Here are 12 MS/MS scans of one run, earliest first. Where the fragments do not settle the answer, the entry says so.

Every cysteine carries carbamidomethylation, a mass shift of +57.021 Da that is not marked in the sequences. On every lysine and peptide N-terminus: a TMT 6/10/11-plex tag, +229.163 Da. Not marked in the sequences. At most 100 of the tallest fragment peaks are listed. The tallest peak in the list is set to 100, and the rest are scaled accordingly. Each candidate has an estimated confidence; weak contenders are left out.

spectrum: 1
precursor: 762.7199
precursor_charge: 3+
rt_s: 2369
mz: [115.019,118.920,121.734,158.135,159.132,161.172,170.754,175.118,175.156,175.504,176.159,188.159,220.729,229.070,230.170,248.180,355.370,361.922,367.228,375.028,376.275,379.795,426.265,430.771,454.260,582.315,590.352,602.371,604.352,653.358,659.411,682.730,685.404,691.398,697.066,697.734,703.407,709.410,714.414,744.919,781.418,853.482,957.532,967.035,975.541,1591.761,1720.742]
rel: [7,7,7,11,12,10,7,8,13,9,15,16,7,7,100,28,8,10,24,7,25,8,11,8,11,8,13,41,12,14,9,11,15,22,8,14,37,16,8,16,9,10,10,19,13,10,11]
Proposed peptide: HSQAQS(ph)KPTT(ph)PEK (confidence 80%) / HSQAQSKPT(ph)T(ph)PEK (confidence 10%) / HSQAQS(ph)KPT(ph)TPEK (confidence 5%)
The doubt is over which residue is modified.
From protein: Brefeldin A-inhibited guanine nucleotide-exchange protein 2 (ARFGEF2, Q9Y6D5) | Species: Homo sapiens | Precursor neutral mass: 2285.138 Da
Assigned peaks under the best match: {"tag ion": 230.170, "b1": 367.228, "y1": 376.275, "a2": 426.265, "b2": 454.260, "b3": 582.315, "y3": 602.371, "b7-H3PO4^2+": 604.352, "b4": 653.358, "y4-H3PO4": 685.404, "b9-H3PO4^2+": 703.407, "b5": 781.418}

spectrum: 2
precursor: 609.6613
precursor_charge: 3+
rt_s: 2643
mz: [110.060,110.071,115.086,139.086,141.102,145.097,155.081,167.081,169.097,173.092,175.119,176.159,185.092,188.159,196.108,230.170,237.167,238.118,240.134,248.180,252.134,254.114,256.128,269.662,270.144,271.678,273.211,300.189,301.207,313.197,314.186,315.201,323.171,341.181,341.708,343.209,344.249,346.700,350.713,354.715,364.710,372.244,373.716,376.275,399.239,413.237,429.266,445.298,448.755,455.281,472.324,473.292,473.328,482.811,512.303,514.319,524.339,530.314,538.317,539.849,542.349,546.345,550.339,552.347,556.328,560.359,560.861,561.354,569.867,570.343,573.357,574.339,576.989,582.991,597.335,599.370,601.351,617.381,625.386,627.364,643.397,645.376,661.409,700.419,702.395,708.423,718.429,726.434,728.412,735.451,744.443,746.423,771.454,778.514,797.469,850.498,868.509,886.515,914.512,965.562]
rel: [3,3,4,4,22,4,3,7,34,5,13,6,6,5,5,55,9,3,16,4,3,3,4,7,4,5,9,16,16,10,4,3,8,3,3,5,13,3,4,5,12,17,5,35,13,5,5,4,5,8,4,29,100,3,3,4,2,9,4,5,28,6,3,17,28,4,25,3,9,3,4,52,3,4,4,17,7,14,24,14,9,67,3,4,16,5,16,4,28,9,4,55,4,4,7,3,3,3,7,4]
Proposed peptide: AATTATPAATTS(ph)PK (confidence 65%) / AATTATPAAT(ph)TSPK (confidence 30%) / AATTATPAATT(ph)SPK (confidence 5%)
The doubt is over which residue is modified.
From protein: Ras-responsive element-binding protein 1 (RREB1, Q92766) | Species: Homo sapiens | Precursor neutral mass: 1825.962 Da
Assigned peaks under the best match: {"int(PA-CO)": 141.102, "int(AT-CO)": 145.097, "int(AT-H2O)": 155.081, "int(PA)": 169.097, "int(AT)": 173.092, "tag ion": 230.170, "y2^2+": 237.167, "int(PAA)": 240.134, "int(ATP-H2O)": 252.134, "int(ATP)": 270.144, "y3-H3PO4^2+": 271.678, "a1": 273.211, "b1": 301.207, "int(ATPA)": 341.181, "a2": 344.249, "b2": 372.244, "y1": 376.275, "a3": 445.298, "b3-H2O": 455.281, "b3": 473.292, "y2": 473.328, "y3-H3PO4": 542.349, "a4": 546.345, "b4-H2O": 556.328, "b4": 574.339, "a5": 617.381, "b5-H2O": 627.364, "y4-H3PO4": 643.397, "b5": 645.376, "a6": 718.429, "b6-H2O": 728.412, "y5-H3PO4": 744.443, "b6": 746.423, "y7-H3PO4": 886.515, "b8": 914.512}

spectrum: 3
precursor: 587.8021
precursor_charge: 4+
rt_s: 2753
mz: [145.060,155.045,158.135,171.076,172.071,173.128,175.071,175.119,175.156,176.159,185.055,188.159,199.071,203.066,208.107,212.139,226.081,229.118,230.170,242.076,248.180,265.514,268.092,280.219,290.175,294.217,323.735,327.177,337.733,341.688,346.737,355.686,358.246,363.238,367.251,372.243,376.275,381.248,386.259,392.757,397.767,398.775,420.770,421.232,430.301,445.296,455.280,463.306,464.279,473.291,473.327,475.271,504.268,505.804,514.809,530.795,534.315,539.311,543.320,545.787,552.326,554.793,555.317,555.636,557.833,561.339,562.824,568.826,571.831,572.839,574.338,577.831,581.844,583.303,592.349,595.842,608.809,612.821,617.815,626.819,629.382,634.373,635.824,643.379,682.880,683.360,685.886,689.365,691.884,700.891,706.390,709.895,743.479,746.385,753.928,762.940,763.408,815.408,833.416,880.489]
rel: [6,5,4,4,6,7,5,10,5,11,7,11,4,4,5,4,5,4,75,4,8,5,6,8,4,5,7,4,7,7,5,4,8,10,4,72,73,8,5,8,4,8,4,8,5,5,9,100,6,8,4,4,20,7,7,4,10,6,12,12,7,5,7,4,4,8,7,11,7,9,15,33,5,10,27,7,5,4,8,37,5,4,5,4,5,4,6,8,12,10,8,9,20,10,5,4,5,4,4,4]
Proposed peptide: KSS(ph)PSTGSLDSGNESK (confidence 95%)
Theoretical neutral mass: 2347.1877 Da | Bond coverage: 9 of 15 | From protein: Arf-GAP with coiled-coil, ANK repeat and PH domain-containing protein 2 (ACAP2, Q15057) | Species: Homo sapiens | Precursor neutral mass: 2347.179 Da
Assigned peaks: {"int(GS)": 145.060, "int(GN)": 172.071, "int(DS-CO)": 175.071, "int(DS-H2O)": 185.055, "int(DS)": 203.066, "int(LD)": 229.118, "tag ion": 230.170, "b1^2+": 294.217, "b2^2+": 337.733, "b3-H3PO4^2+": 372.243, "y1": 376.275, "b4-H3PO4^2+": 420.770, "b3^2+": 421.232, "y2-H2O": 445.296, "y2": 463.306, "b5-H2O^2+": 504.268, "b6-H3PO4^2+": 514.809, "b7-H3PO4^2+": 543.320, "b6-H2O^2+": 554.793, "y3-H2O": 574.338, "y3": 592.349, "b8-H2O^2+": 626.819, "b8^2+": 635.824, "b9-H3PO4^2+": 643.379, "b9-H2O^2+": 683.360, "y4-NH3": 689.365, "b10-H3PO4^2+": 700.891, "y4": 706.390, "b3-H3PO4": 743.479, "y5-NH3": 746.385, "y5": 763.408, "y6-NH3": 833.416}

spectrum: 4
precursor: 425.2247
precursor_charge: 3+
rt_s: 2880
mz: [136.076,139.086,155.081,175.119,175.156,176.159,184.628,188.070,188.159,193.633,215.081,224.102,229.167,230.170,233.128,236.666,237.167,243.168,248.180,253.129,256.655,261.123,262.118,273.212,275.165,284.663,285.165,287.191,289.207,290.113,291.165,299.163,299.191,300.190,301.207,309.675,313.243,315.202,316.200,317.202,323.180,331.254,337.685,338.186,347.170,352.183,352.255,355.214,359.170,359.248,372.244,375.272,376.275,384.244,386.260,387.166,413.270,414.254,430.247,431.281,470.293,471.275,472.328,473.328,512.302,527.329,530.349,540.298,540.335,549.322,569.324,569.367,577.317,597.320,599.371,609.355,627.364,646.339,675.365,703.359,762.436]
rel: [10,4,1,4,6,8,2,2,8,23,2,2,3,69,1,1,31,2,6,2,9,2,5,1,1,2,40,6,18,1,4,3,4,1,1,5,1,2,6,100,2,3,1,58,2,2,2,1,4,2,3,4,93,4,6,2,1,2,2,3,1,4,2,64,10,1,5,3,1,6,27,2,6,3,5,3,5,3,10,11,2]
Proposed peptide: SPYS(ph)GPK (confidence 99%)
Theoretical neutral mass: 1272.6521 Da | Bond coverage: 6 of 6 | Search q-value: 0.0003 | From protein: RNA-binding protein 39 (RBM39, Q14498) | Species: Homo sapiens | Precursor neutral mass: 1272.652 Da
Assigned peaks: {"immonium Y": 136.076, "int(GP)": 155.081, "tag ion": 230.170, "int(PY-CO)": 233.128, "y2^2+": 237.167, "int(PY)": 261.123, "a1": 289.207, "y4-H3PO4^2+": 300.190, "b1": 317.202, "y1-NH3": 359.248, "y1": 376.275, "a2": 386.260, "b2": 414.254, "y6-H3PO4^2+": 430.247, "y2": 473.328, "y3": 530.349, "a3": 549.322, "b3": 577.317, "y4-H3PO4": 599.371, "b4-H3PO4": 646.339, "b5-H3PO4": 703.359, "y5-H3PO4": 762.436}

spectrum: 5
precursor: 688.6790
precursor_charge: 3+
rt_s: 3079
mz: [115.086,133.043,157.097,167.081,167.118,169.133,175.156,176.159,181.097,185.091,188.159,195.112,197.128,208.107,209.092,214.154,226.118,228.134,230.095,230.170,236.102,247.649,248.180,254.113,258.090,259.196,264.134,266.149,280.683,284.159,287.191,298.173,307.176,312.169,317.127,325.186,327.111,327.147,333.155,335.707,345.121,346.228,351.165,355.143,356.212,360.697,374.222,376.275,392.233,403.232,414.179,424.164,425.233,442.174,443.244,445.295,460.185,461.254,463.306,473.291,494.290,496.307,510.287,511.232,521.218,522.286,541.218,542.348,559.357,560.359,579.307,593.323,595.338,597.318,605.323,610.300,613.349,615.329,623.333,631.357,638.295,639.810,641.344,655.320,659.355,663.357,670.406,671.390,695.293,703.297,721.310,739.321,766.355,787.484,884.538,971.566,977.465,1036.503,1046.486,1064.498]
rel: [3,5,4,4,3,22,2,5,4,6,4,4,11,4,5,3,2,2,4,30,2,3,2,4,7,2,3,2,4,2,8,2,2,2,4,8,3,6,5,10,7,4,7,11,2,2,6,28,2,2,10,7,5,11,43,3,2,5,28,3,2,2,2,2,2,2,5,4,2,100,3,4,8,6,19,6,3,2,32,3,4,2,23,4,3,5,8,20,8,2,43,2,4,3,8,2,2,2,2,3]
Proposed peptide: GSS(ph)PTPPCSPVQPSK (confidence 90%) / GSSPT(ph)PPCSPVQPSK (confidence 5%)
The doubt is over which residue is modified.
Theoretical neutral mass: 2063.0164 Da | Bond coverage: 10 of 14 | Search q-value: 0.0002 | From protein: Double-stranded RNA-binding protein Staufen homolog 2 (STAU2, Q9NUL3) | Species: Homo sapiens | Precursor neutral mass: 2063.015 Da
Assigned peaks under the best match: {"immonium C(cam)": 133.043, "int(SP-CO)": 157.097, "int(SP-H2O)": 167.081, "int(PP-CO)": 167.118, "int(PV-CO)": 169.133, "int(SP)": 185.091, "int(PP)": 195.112, "int(PV)": 197.128, "int(QP)": 226.118, "int(VQ)": 228.134, "int(PC-CO)": 230.095, "tag ion": 230.170, "int(PC)": 258.090, "a1": 259.196, "int(SPV-H2O)": 266.149, "y3^2+": 280.683, "int(SPV)": 284.159, "b1": 287.191, "int(PVQ)": 325.186, "int(PCS-H2O)": 327.111, "y4-H2O^2+": 335.707, "int(PCS)": 345.121, "a2": 346.228, "int(PPC)": 355.143, "b2-H2O": 356.212, "b2": 374.222, "y1": 376.275, "int(PPCS)": 442.174, "b3-H3PO4": 443.244, "y2-H2O": 445.295, "y2": 463.306, "b3": 541.218, "y3-H2O": 542.348, "y3": 560.359, "int(PPCSPV)": 638.295, "b5-H3PO4": 641.344, "y10^2+": 663.357, "y4-H2O": 670.406, "y4-NH3": 671.390, "b5-H2O": 721.310, "b5": 739.321, "y5": 787.484, "y6": 884.538, "y7": 971.566}

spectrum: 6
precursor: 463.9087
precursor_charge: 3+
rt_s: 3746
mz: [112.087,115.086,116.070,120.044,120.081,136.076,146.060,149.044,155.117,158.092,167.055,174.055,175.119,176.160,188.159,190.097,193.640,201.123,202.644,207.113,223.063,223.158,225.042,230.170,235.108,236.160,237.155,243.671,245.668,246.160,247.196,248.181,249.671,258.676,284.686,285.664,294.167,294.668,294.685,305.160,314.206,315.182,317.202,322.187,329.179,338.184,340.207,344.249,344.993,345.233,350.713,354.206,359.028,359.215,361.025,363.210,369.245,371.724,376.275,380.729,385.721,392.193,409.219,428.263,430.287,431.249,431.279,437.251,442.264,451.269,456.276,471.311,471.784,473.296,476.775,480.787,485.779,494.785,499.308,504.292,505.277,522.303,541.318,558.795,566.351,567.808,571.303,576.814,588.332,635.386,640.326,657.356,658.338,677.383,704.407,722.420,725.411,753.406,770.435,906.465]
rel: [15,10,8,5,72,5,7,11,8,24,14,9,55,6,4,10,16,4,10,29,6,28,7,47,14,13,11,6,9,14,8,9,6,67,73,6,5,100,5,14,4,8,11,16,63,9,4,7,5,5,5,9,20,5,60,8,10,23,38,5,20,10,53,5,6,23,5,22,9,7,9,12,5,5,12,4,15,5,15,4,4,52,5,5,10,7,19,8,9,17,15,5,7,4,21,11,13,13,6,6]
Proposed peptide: RSDS(ph)LLSFR (confidence 99%)
Theoretical neutral mass: 1388.7016 Da | Bond coverage: 8 of 8 | From protein: Cdc42 effector protein 1 (CDC42EP1, Q00587) | Species: Homo sapiens | Precursor neutral mass: 1388.704 Da
Assigned peaks: {"immonium R-NH3": 112.087, "immonium F": 120.081, "y1-NH3": 158.092, "y1": 175.119, "b1^2+": 193.640, "int(LS)": 201.123, "int(SF-CO)": 207.113, "tag ion": 230.170, "int(SF)": 235.108, "b2^2+": 237.155, "b3-H2O^2+": 285.664, "b3^2+": 294.668, "y2-NH3": 305.160, "int(LLS)": 314.206, "y2": 322.187, "b4-H3PO4^2+": 329.179, "b5-H3PO4^2+": 385.721, "y3-NH3": 392.193, "y3": 409.219, "prec-H3PO4^3+": 431.249, "b6-H3PO4^2+": 442.264, "b2-NH3": 456.276, "b7-H3PO4^2+": 485.779, "y4-H2O": 504.292, "y4-NH3": 505.277, "y4": 522.303, "b3-NH3": 571.303, "b3": 588.332, "y5": 635.386, "b4-H3PO4": 657.356, "y6-H3PO4": 704.407, "b5-H3PO4": 770.435, "y8-H3PO4": 906.465}

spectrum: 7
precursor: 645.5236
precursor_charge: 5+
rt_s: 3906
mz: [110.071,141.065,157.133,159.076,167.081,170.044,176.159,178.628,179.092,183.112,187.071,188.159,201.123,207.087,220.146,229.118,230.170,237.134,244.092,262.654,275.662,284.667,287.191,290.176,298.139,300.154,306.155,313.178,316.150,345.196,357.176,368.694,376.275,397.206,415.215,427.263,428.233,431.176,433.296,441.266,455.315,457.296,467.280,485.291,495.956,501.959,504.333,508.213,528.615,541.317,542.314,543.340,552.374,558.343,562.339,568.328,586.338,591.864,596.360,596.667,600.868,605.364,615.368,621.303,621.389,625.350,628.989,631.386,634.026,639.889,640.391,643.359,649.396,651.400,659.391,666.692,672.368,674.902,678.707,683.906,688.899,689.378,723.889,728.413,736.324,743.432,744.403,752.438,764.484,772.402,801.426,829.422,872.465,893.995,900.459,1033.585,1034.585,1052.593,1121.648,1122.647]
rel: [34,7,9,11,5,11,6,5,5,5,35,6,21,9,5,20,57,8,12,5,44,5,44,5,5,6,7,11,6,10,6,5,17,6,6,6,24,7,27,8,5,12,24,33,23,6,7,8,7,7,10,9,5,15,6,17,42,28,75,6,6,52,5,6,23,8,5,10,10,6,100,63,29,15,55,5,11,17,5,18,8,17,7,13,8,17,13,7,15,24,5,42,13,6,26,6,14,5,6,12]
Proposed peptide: GPTTGEGALDLS(ph)DVHSPPKS(ph)PEGK (confidence 75%) / GPTTGEGALDLSDVHS(ph)PPKS(ph)PEGK (confidence 20%)
The doubt is over which residue is modified.
From protein: Centrosomal protein 43 (CEP43, O95684) | Species: Homo sapiens | Precursor neutral mass: 3222.582 Da
Assigned peaks under the best match: {"immonium H": 110.071, "int(TG-H2O)": 141.065, "int(TG)": 159.076, "int(GE)": 187.071, "int(LD-CO)": 201.123, "int(LD)": 229.118, "tag ion": 230.170, "int(VH)": 237.134, "int(GEG)": 244.092, "b1": 287.191, "int(PTT)": 300.154, "int(PTTG)": 357.176, "y1": 376.275, "y2": 433.296, "int(PK)": 455.315, "a3": 457.296, "b3-H2O": 467.280, "b3": 485.291, "y6-H3PO4^2+": 543.340, "a4": 558.343, "y3": 562.339, "b4-H2O": 568.328, "b4": 586.338, "y7-H3PO4^2+": 591.864, "a5": 615.368, "b5-H2O": 625.350, "y8-H3PO4^2+": 640.391, "b5": 643.359, "y4": 659.391, "y9-H3PO4^2+": 683.906, "y8^2+": 689.378, "y9-H2O^2+": 723.889, "y5-H3PO4": 728.413, "a6": 744.403, "y10-H3PO4^2+": 752.438, "b6": 772.402, "y10^2+": 801.426, "b7": 829.422, "a8": 872.465, "b8": 900.459}

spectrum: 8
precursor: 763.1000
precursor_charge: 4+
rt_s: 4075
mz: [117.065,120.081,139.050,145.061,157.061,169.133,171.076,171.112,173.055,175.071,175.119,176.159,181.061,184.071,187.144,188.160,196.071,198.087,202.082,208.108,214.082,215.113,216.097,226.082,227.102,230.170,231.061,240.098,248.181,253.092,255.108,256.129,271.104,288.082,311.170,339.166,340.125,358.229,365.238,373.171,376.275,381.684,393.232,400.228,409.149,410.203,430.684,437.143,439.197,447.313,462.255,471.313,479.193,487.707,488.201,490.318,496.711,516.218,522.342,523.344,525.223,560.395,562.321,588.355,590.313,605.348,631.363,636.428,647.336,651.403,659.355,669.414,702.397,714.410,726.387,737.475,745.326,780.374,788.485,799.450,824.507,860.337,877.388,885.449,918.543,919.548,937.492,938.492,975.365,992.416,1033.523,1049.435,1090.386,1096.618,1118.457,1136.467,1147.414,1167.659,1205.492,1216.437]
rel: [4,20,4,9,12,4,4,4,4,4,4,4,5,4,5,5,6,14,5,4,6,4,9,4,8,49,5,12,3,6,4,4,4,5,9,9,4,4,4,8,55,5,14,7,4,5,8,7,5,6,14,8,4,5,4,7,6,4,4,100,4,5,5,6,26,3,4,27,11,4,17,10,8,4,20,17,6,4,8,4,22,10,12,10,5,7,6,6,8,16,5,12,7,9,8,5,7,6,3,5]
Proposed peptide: YS(ph)QGDDDGSSSSGGSSVAGSQSTLFK (confidence 99%)
Theoretical neutral mass: 3048.3603 Da | Bond coverage: 12 of 25 | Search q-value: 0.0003 | From protein: SUN domain-containing protein 2 (SUN2, Q9UH99) | Species: Homo sapiens | Precursor neutral mass: 3048.371 Da
Assigned peaks: {"int(GS-CO)": 117.065, "immonium F": 120.081, "int(GS)": 145.061, "int(SS-H2O)": 157.061, "int(VA)": 171.112, "int(GD)": 173.055, "int(SS)": 175.071, "int(SGG-H2O)": 184.071, "int(SQ-H2O)": 198.087, "int(SGG)": 202.082, "int(SQ)": 216.097, "tag ion": 230.170, "int(DD)": 231.061, "int(GDD)": 288.082, "a1": 365.238, "y1": 376.275, "b1": 393.232, "b2-H3PO4": 462.255, "y2": 523.344, "b3-H3PO4": 590.313, "y3": 636.428, "b4-H3PO4": 647.336, "y4": 737.475, "y5": 824.507, "b5": 860.337, "b6-H3PO4": 877.388, "b6": 975.365, "b7-H3PO4": 992.416, "b8-H3PO4": 1049.435, "b7": 1090.386, "y8": 1096.618, "b9-H3PO4": 1136.467, "b8": 1147.414, "y9": 1167.659, "b9-H2O": 1216.437}

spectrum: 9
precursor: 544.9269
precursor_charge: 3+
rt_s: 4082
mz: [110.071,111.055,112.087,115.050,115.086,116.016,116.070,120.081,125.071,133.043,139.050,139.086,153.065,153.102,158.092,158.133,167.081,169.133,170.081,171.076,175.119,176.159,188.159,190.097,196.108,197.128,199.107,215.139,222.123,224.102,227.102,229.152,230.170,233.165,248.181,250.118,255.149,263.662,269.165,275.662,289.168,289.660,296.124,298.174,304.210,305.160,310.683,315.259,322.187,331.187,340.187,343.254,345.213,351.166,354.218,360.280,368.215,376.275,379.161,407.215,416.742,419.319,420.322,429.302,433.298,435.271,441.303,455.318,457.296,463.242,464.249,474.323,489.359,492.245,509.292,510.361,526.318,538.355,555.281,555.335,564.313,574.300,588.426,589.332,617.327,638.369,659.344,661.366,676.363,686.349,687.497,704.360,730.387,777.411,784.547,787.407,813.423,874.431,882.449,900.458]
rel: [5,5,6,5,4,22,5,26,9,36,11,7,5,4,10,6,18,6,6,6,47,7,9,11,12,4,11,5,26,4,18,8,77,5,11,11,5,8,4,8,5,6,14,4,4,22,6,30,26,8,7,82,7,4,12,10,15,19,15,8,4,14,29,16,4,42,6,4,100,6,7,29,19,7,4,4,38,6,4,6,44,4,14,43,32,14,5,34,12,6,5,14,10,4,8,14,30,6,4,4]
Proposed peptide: LNCSTS(ph)PEIFR (confidence 90%) / LNCST(ph)SPEIFR (confidence 10%)
The doubt is over which residue is modified.
Theoretical neutral mass: 1631.7581 Da | Bond coverage: 9 of 10 | From protein: La-related protein 6 (LARP6, Q9BRS8) | Species: Homo sapiens | Precursor neutral mass: 1631.759 Da
Assigned peaks under the best match: {"immonium R-NH3": 112.087, "immonium F": 120.081, "immonium C(cam)": 133.043, "y1-NH3": 158.092, "y1": 175.119, "int(PE-CO)": 199.107, "int(PE)": 227.102, "tag ion": 230.170, "y2-NH3": 305.160, "a1": 315.259, "y2": 322.187, "y5^2+": 331.187, "int(PEI)": 340.187, "b1": 343.254, "a2": 429.302, "y3": 435.271, "b2": 457.296, "y4": 564.313, "a3": 589.332, "b3": 617.327, "y5": 661.366, "a4": 676.363, "b4-H2O": 686.349, "b4": 704.360, "y6-H3PO4": 730.387, "b6-H3PO4": 874.431}

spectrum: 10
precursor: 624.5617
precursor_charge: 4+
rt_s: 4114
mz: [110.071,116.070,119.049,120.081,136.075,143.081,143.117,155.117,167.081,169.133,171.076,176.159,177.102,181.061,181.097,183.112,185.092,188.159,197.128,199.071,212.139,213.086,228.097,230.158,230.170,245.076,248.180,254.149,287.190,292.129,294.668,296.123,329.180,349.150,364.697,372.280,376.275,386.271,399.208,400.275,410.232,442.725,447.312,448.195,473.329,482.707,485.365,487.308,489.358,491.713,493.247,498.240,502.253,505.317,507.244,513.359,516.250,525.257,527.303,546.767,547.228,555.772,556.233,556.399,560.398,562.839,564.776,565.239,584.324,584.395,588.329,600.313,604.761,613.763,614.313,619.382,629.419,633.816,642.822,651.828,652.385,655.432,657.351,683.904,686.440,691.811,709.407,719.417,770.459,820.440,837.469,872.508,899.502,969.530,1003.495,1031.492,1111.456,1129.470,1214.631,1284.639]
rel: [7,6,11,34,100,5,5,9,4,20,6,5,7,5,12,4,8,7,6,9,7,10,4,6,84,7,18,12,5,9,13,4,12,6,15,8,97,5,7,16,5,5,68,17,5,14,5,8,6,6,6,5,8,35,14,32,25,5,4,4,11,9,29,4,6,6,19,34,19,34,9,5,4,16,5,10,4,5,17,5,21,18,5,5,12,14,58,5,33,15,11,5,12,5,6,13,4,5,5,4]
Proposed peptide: RSDS(ph)ASSEPVGIYQGFEK (confidence 98%)
Theoretical neutral mass: 2494.2147 Da | Bond coverage: 10 of 17 | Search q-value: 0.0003 | From protein: Protein kinase C delta type (PRKCD, Q05655) | Species: Homo sapiens | Precursor neutral mass: 2494.218 Da
Assigned peaks: {"immonium F": 120.081, "immonium Y": 136.075, "int(PV-CO)": 169.133, "int(PV)": 197.128, "tag ion": 230.170, "int(PVG)": 254.149, "int(YQ)": 292.129, "b3^2+": 294.668, "b4-H3PO4^2+": 329.180, "int(YQG)": 349.150, "b5-H3PO4^2+": 364.697, "y1": 376.275, "b1": 386.271, "y5-H2O^2+": 410.232, "b6-H2O^2+": 448.195, "y2-H2O": 487.308, "b7-H2O^2+": 491.713, "y2": 505.317, "b8-H3PO4^2+": 516.250, "b8-H2O^2+": 556.233, "b9-H3PO4^2+": 564.776, "b8^2+": 565.239, "b3": 588.329, "b9-H2O^2+": 604.761, "b9^2+": 613.763, "b10-H3PO4^2+": 614.313, "b11-H3PO4^2+": 642.822, "y3": 652.385, "b4-H3PO4": 657.351, "b11^2+": 691.811, "y4": 709.407, "y5-NH3": 820.440, "y5": 837.469, "b8-H3PO4": 1031.492, "b8-H2O": 1111.456, "b8": 1129.470, "b11-H3PO4": 1284.639}

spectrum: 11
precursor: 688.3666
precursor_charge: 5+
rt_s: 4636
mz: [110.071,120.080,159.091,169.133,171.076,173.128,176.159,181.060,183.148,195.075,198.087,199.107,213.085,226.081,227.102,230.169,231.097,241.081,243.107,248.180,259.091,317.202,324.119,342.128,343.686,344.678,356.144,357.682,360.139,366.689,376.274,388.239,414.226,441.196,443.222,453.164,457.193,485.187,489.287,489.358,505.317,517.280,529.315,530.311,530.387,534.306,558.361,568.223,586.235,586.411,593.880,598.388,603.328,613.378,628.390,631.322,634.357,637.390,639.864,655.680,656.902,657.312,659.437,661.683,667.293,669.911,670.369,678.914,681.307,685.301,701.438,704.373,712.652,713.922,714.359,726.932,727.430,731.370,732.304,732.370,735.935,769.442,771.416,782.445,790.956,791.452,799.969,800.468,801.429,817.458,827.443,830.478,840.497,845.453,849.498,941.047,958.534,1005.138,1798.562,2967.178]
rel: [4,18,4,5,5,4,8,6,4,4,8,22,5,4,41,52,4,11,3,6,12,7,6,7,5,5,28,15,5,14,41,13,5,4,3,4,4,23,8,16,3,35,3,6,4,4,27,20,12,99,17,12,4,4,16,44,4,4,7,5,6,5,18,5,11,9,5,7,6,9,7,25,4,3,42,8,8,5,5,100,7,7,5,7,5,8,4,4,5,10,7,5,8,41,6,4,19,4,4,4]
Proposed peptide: SAENTILPEEETVVQNTS(ph)AGKDPLK (confidence 85%) / SAENTILPEEETVVQNT(ph)SAGKDPLK (confidence 10%)
The doubt is over which residue is modified.
Theoretical neutral mass: 3436.7947 Da | Bond coverage: 13 of 24 | From protein: Kinesin-like protein KIF14 (KIF14, Q15058) | Species: Homo sapiens | Precursor neutral mass: 3436.797 Da
Assigned peaks under the best match: {"int(PE-CO)": 199.107, "int(DP)": 213.085, "int(PE)": 227.102, "tag ion": 230.169, "int(ET)": 231.097, "int(EE-H2O)": 241.081, "int(QN)": 243.107, "int(EE)": 259.091, "b1": 317.202, "int(EET-H2O)": 342.128, "int(PEE)": 356.144, "int(EET)": 360.139, "y1": 376.274, "b2": 388.239, "int(VQNT)": 443.222, "int(PEEE)": 485.187, "a3": 489.287, "y2": 489.358, "b3": 517.280, "int(GKD)": 530.311, "y6^2+": 558.361, "int(PEEET)": 586.235, "y3": 586.411, "y7^2+": 593.880, "a4": 603.328, "y8-H3PO4^2+": 628.390, "b4": 631.322, "y9-H3PO4^2+": 678.914, "int(PEEETV)": 685.301, "y4": 701.438, "a5": 704.373, "b5-H2O": 714.359, "b5": 732.370, "y10-H3PO4^2+": 735.935, "y11-H3PO4^2+": 799.969, "y11-H3PO4^2+ isotope": 800.468, "a6": 817.458, "b6": 845.453, "y12-H3PO4^2+": 849.498, "b7": 958.534}

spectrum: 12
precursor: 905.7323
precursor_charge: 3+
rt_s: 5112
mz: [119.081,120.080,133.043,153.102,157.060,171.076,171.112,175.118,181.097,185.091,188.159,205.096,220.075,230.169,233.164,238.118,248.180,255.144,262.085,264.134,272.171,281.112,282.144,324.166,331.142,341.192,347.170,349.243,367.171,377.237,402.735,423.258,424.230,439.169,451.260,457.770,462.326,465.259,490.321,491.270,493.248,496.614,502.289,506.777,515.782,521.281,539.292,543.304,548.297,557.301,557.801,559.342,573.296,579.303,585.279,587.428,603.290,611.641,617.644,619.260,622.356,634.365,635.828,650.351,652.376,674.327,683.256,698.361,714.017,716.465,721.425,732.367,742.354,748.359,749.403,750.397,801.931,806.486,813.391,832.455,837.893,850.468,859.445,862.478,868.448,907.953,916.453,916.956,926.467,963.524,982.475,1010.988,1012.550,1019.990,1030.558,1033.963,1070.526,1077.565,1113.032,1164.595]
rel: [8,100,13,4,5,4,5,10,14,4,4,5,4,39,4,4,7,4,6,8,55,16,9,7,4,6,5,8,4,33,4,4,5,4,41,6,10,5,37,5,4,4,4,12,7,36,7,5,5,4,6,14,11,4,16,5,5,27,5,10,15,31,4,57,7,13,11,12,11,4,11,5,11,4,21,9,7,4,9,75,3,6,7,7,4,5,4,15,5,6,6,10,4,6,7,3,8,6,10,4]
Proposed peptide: FICVT(ph)PTTCSNTIDLPM(ox)S(ph)PR (confidence 70%) / FICVTPT(ph)TCSNTIDLPM(ox)S(ph)PR (confidence 15%) / FICVTPTTCSNT(ph)IDLPM(ox)S(ph)PR (confidence 5%)
The doubt is over which residue is modified.
From protein: Signal transducer and activator of transcription 3 (STAT3, P40763) | Species: Homo sapiens | Precursor neutral mass: 2714.175 Da
Assigned peaks under the best match: {"immonium F": 120.080, "immonium C(cam)": 133.043, "y1": 175.118, "tag ion": 230.169, "y2-NH3": 255.144, "int(TC)": 262.085, "y2": 272.171, "y3-H3PO4": 341.192, "a1": 349.243, "b1": 377.237, "y3": 439.169, "a2": 462.326, "b2": 490.321, "y5-H3PO4": 585.279, "y5-CH4SO": 619.260, "a3": 622.356, "b3": 650.351, "y5": 683.256, "y6-H3PO4": 698.361, "y7-H3PO4": 813.391, "b5-H3PO4": 832.455, "y8-H3PO4": 926.467, "b7-H3PO4": 1030.558}

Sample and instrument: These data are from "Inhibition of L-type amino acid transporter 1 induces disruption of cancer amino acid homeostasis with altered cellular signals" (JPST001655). Organism(s): Homo sapiens. Proteolytic enzyme: trypsin. The data come from Q Exactive.